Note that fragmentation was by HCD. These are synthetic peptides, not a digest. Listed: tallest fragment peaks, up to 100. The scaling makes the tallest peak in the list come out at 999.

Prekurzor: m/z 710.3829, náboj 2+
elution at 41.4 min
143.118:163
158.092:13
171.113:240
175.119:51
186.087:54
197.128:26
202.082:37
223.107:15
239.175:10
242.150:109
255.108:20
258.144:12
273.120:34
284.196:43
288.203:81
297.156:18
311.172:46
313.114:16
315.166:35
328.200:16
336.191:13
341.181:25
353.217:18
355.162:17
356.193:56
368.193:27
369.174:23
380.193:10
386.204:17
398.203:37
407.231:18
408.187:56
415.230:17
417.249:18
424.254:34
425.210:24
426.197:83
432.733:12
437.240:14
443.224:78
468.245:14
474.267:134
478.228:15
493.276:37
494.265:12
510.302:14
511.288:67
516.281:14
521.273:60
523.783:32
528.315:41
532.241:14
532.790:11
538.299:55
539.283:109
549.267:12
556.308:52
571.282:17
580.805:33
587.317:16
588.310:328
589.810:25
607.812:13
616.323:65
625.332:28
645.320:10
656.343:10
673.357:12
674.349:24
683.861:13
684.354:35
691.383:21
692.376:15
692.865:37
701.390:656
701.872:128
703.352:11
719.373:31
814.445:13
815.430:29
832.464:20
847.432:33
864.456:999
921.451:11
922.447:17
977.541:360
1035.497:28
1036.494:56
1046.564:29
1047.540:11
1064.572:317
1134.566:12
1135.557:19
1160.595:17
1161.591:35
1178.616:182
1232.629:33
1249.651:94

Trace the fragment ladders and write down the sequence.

The precursor ion at m/z 710.3829 carries charge 2+, so its neutral mass is 1418.751 Da.

For the y series, read from the C-terminus and start from water plus a proton (19.018):
y1 175.119: +156.101 = R
y2 288.203: +113.084 = L/I
y3 417.249: +129.046 = E
y4 474.267: +57.018 = G
y5 588.310: +114.043 = N
y6 701.390: +113.080 = L/I
y7 864.456: +163.066 = Y
y8 977.541: +113.085 = L/I
y9 1064.572: +87.031 = S
y10 1178.616: +114.044 = N
y11 1249.651: +71.035 = A
From the end of the y ladder to the whole peptide (MH+): 170.11 = possibly A + V, or G + L/I (order not shown)

The b-ion series, read from the N-terminus, with a start of 1.007 (one proton):
b2 171.113: +170.106 = possibly A + V, or G + L/I (order not shown)
b3 242.150: +71.037 = A
b4 356.193: +114.043 = N
b5 443.224: +87.031 = S
b6 556.308: +113.084 = L/I
b7 719.373: +163.065 = Y

Partial sequence: [170.106]ANSLYLNGELR. L stands for leucine or isoleucine, which have the same mass.

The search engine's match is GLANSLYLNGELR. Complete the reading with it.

- GL: calculated 170.106, observed 170.106
The peptide's calculated mass is 1418.752 Da.

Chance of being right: 99%
Peak labels: 143.12 -> a2, 158.09 -> y1-NH3, 171.11 -> b2, 175.12 -> y1, 186.09 -> internal-AN, 202.08 -> internal-NS, 242.15 -> b3, 255.11 -> internal-ANS-H2O, 273.12 -> internal-ANS, 288.20 -> y2, 297.16 -> internal-NSL-H2O, 315.17 -> internal-NSL, 328.20 -> a4, 356.19 -> b4, 386.20 -> internal-LANS, 415.23 -> a5, 417.25 -> y3, 425.21 -> b5-H2O, 426.20 -> b5-NH3, 432.73 -> y7++, 443.22 -> b5, 474.27 -> y4, 478.23 -> internal-NSLY, 523.78 -> y9-H2O++, 528.32 -> a6, 532.79 -> y9++, 538.30 -> b6-H2O, 539.28 -> b6-NH3, 556.31 -> b6, 571.28 -> y5-NH3, 580.81 -> y10-H2O++, 588.31 -> y5, 589.81 -> y10++, 616.32 -> y11-H2O++, 625.33 -> y11++, 673.36 -> y12-NH3++, 701.39 -> y6, 701.87 -> precursor-NH3++, 719.37 -> b7, 814.45 -> b8-H2O, 815.43 -> b8-NH3, 847.43 -> y7-NH3, 864.46 -> y7, 977.54 -> y8, 1046.56 -> y9-H2O, 1047.54 -> y9-NH3, 1064.57 -> y9, 1160.60 -> y10-H2O, 1161.59 -> y10-NH3, 1178.62 -> y10, 1232.63 -> y11-NH3, 1249.65 -> y11